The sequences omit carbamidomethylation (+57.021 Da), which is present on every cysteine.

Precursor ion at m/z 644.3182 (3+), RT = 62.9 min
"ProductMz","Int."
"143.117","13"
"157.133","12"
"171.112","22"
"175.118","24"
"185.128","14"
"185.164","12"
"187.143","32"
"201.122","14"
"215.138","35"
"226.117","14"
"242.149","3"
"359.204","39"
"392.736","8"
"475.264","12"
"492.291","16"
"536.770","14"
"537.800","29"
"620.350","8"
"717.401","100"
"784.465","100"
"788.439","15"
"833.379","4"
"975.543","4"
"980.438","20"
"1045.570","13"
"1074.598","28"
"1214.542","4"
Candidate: EVDRGFEFYAPQVFAR (90%)
Mods: none; Chemical formula: C90H127N23O25; Error: -2.4 ppm; Cleavages seen: 7 of 15; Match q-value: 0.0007; Residues whose order the peaks leave open: E1-E7, V13-A15
Peak identities: [(175.12, "y1"), (201.12, "a2"), (226.12, "int PQ"), (359.20, "y6++"), (475.26, "y4-NH3"), (492.29, "y4"), (620.35, "y5"), (717.40, "y6"), (788.44, "y7"), (833.38, "b7"), (980.44, "b8"), (1214.54, "b10")]

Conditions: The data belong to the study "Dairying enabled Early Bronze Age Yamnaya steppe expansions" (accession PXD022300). Sample conditions: organism: Homo sapiens; material: dental calculus (ancient). Proteolysis was carried out with trypsin. Mass spectrometer used: Q Exactive HF.